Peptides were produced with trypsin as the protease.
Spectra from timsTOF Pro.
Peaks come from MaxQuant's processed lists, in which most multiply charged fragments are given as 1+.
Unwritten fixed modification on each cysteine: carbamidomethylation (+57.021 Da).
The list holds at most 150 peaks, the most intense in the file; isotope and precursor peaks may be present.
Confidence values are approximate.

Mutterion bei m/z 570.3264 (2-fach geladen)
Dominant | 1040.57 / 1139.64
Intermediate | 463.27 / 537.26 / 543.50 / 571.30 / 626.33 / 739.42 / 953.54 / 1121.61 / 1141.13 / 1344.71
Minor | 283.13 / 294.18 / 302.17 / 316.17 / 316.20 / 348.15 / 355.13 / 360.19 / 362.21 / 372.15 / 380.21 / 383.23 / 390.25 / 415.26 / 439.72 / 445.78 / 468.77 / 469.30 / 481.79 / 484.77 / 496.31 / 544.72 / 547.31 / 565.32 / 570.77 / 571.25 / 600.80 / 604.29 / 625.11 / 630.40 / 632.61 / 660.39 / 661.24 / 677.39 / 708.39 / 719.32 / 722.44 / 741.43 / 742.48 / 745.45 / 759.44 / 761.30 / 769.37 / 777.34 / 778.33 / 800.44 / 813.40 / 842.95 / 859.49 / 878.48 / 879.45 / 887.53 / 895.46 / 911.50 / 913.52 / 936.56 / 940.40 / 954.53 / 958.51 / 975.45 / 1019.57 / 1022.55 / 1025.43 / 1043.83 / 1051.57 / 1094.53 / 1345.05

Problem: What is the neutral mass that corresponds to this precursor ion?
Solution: Applying (m/z − 1.00728) × 2 yields 1138.638 Da.

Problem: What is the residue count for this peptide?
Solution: Residues: 9.

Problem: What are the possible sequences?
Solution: VSK[+86.0368]IYPLPH, 90%

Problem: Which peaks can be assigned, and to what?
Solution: 383.23 b3-H2O | 415.26 internal-SK[+86.0368]I | 463.27 y4 | 468.77 y7-NH3 2+ | 496.31 b4-H2O | 626.33 y5 | 677.39 b5 | 739.42 y6 | 887.53 b7 | 953.54 y7 | 1040.57 y8 | 1139.64 precursor

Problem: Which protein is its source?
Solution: Succinate dehydrogenase [ubiquinone] iron-sulfur subunit, mitochondrial (Sdhb, Q9CQA3), residues 126 to 134.

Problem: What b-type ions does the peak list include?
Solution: b5 and b7.

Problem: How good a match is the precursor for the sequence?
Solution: From the calculated m/z, 570.3266, an error of -0.3 ppm follows.

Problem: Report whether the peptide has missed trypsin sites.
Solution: Missed sites: 0.